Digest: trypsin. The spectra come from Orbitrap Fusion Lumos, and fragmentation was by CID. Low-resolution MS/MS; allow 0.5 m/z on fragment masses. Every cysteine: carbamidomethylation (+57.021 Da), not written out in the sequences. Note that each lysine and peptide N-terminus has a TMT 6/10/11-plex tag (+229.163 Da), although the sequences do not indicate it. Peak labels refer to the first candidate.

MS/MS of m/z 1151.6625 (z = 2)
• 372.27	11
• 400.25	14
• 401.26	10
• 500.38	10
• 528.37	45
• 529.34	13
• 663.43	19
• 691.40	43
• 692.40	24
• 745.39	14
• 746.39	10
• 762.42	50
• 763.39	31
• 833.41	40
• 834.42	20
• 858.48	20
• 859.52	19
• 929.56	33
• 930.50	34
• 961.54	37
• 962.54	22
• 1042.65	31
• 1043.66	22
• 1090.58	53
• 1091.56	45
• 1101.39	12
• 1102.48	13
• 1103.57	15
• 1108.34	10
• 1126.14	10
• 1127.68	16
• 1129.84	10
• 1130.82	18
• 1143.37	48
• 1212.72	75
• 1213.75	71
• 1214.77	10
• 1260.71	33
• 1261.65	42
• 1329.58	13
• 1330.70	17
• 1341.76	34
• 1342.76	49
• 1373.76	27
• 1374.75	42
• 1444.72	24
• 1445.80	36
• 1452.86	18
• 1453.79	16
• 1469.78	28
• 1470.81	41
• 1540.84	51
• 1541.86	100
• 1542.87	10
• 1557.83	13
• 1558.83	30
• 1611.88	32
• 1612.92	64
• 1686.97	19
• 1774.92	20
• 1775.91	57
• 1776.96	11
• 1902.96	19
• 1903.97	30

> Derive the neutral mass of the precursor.
Applying (m/z − 1.00728) × 2 yields 2301.310 Da.

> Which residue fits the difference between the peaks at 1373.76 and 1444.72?
A gap of 70.96 fits alanine (A), residue mass 71.04.

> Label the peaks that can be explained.
a2 = 372.27, b2 = 400.25, y3 = 401.26, a3 = 500.38, b3 = 528.37, b3+i = 529.34, a4 = 663.43, b4 = 691.40, b4+i = 692.40, y6 or b5-NH3 = 745.39, b5 = 762.42, b5+i = 763.39, b6 = 833.41, b6+i = 834.42, y7 = 858.48, y8 = 929.56, b7 = 961.54, b7+i = 962.54, y9 = 1042.65, y9+i = 1043.66, b8 = 1090.58, b8+i = 1091.56, y11 = 1212.72, y11+i = 1213.75, b10 = 1260.71, y12 = 1341.76, b11 = 1373.76, b12 = 1444.72, y13-NH3 = 1452.86, y13-NH3+i = 1453.79, y13 = 1469.78, y14 = 1540.84, b13 = 1557.83, y15 = 1611.88, y16 = 1774.92, y17 = 1902.96

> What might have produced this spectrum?
- GLQYAAQEGLLALQSELLR | 99%

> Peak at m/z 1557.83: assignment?
What appears at m/z 1557.83 is b13, namely the first 13 residues (GLQYAAQEGLLAL), charge 1+.

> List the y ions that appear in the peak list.
y3, y7, y8, y9, y11, y12, y13, y14, y15, y16 and y17.

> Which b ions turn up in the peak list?
b2, b3, b4, b5, b6, b7, b8, b10, b11, b12 and b13.

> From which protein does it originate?
Lipopolysaccharide-binding protein (LBP, P18428), residues 38 to 56.